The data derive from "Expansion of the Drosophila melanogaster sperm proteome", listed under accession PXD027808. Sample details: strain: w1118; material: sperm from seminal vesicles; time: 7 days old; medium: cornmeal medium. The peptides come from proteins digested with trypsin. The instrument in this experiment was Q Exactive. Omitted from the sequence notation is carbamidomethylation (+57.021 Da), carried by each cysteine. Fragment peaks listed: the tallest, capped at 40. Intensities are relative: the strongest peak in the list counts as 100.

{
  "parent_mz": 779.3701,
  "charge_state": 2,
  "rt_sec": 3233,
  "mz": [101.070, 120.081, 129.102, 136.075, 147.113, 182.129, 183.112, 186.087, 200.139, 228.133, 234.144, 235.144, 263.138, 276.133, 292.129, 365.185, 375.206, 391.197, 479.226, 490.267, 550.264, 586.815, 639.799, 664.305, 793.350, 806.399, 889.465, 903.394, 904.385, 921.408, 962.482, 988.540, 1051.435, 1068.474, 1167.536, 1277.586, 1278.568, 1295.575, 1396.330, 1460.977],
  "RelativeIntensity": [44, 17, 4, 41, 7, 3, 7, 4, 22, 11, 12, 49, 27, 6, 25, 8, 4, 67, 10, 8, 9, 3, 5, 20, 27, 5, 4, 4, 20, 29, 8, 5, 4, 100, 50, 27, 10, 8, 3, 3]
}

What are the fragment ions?
  147.113 y_1
  234.144 y_2
  365.185 y_3
  479.226 y_4
  550.264 y_5
  664.305 y_6
  793.350 y_7
  921.408 y_8
  1068.474 y_9
  1167.536 y_10
  263.138 b_2
  391.197 b_3
  490.267 b_4
  129.102 y_1-18
  903.394 y_8-18
  904.385 y_8-17
  1277.586 y_11-18
  1278.568 y_11-17
  235.144 a_2
  186.087 NA internal
  200.139 QV-28 internal
  228.133 QV internal
  276.133 FQ internal
  292.129 YQ internal
  101.070 imm. Q
  120.081 imm. F
  136.075 imm. Y

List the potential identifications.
{"VYQVFQENANMSK": "very strong"}